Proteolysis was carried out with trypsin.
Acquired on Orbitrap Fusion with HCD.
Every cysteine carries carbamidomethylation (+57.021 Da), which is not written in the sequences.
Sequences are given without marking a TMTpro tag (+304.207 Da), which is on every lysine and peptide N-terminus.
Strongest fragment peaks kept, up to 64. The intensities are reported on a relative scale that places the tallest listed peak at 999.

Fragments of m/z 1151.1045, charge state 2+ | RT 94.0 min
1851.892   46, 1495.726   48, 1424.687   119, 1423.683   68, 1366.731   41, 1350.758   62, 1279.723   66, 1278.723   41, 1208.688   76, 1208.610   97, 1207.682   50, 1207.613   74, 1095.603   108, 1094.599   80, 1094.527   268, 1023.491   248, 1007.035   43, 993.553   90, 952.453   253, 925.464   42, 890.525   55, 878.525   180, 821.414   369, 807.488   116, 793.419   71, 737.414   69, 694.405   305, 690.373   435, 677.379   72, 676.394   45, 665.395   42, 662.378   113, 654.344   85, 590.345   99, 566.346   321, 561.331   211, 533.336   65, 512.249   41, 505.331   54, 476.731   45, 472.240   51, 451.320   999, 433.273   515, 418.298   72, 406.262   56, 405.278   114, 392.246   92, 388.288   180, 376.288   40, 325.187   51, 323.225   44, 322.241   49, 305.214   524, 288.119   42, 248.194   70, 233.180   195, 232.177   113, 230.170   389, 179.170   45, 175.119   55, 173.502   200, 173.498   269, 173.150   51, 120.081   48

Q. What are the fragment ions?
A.
451.320 → y1 +K
566.346 → y2 +D
694.405 → y3 +Q
807.488 → y4 +I
878.525 → y5 +A
993.553 → y6 +D
1094.599 → y7 +T
1207.682 → y8 +L
1278.723 → y9 +A
433.273 → b1 +Q
561.331 → b2 +Q
690.373 → b3 +E
821.414 → b4 +M
952.453 → b5 +M
1023.491 → b6 +A
1094.527 → b7 +A
1207.613 → b8 +L
1423.683 → b10 +TD
676.394 → y3-H2O
677.379 → y3-NH3
405.278 → a1
533.336 → a2
662.378 → a3
793.419 → a4
288.119 → internal TDA
305.214 → whole tag
1095.603 → y7 13C
1208.610 → b8 13C

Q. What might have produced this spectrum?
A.
  QQEMMAALTDAIQDK, probability 0.99

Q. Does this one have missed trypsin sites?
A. None.

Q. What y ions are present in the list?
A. y1, y2, y3, y4, y5, y6, y7, y8 and y9.

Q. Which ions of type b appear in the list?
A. b1, b2, b3, b4, b5, b6, b7, b8 and b10.

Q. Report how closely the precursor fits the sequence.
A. Calculated m/z: 1151.1074; error: -2.5 ppm.